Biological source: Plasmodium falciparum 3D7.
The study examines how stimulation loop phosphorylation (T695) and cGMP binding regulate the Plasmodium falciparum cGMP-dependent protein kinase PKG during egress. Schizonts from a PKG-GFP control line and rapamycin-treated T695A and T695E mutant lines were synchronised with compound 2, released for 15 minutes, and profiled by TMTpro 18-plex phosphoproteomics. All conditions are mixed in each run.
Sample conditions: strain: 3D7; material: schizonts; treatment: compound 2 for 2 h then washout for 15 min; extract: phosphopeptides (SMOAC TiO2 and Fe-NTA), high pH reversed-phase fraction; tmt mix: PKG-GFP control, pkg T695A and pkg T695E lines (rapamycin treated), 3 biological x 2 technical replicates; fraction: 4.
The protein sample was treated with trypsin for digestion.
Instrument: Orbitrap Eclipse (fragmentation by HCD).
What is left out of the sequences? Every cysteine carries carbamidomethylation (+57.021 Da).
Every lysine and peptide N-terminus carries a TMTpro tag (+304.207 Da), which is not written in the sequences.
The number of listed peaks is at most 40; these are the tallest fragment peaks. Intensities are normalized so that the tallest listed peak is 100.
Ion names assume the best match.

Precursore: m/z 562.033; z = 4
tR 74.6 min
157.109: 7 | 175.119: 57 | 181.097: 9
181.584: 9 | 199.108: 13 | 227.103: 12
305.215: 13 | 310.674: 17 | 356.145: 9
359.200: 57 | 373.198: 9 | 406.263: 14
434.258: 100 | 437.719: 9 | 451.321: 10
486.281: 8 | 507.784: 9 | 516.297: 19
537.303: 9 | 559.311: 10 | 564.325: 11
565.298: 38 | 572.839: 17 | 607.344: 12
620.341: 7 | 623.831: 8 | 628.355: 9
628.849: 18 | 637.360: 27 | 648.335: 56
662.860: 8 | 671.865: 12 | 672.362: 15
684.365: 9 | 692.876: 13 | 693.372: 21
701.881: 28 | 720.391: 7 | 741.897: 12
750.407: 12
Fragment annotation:
157.109: y1-H2O
175.119: y1
199.108: int(PE-CO)
227.103: int(PE)
305.215: whole tag
356.145: int(PEE)
406.263: a1
434.258: b1
507.784: y8-NH3²⁺
516.297: y8²⁺
537.303: a2
564.325: y9-NH3²⁺
565.298: b2
572.839: y9²⁺
628.355: y10-H2O²⁺
628.849: y10-NH3²⁺
637.360: y10²⁺
648.335: b3-H3PO4
692.876: y11-H2O²⁺
693.372: y11-NH3²⁺
701.881: y11²⁺
741.897: y12-NH3²⁺
750.407: y12²⁺
Shortlist: {"EMT[Phospho]PEEIVNSRPFRR": "99%"}
Modified residues: phosphorylation on T3 | Formula: C87[13C]7H155N26[15N]2O31PS